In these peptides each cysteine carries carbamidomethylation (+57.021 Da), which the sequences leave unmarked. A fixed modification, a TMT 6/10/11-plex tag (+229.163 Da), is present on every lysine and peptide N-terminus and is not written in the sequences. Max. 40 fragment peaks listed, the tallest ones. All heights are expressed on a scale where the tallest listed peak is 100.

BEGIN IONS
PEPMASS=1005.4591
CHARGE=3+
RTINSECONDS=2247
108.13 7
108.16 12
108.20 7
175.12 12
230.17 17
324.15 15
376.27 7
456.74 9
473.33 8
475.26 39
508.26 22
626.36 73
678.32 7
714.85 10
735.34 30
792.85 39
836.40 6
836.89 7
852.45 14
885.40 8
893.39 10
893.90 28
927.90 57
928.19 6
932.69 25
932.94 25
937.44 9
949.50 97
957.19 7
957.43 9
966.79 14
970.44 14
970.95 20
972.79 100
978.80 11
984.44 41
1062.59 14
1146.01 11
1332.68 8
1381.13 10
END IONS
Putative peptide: YDFTRPSEEDDSNS(ph)IPPEPGPLSR (90%)
Modifications: phosphorylation on S14; Formula: C124[13C]4H194N32[15N]O49P; Calculated monoisotopic mass: 3013.3545 Da; Matched intensity: 70%; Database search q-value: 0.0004; Measured neutral mass: 3013.355 Da
Peak labels:
m/z 972.79: precursor-H3PO4^3+
m/z 949.50: y9
m/z 626.36: y6
m/z 927.90: b14-H3PO4^2+
m/z 984.44: b15-H3PO4^2+
m/z 792.85: b11^2+
m/z 475.26: y9^2+
m/z 735.34: b10^2+
m/z 508.26: b2
m/z 230.17: tag ion
m/z 324.15: int. PPE
m/z 852.45: y8
m/z 1062.59: y10
m/z 175.12: y1
m/z 1146.01: b18-H3PO4^2+
m/z 893.39: b13^2+
m/z 456.74: b5^2+
m/z 1332.68: y13-H3PO4

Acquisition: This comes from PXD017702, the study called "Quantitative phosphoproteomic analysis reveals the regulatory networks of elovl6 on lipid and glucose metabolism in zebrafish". Taxonomy: Danio rerio. Sample conditions: material: liver; extract: IMAC phosphopeptide enrichment; tmt mix: wild type and elovl6 knockout livers. The digestion used trypsin. Acquisition details: instrument Q Exactive Plus, fragmentation HCD.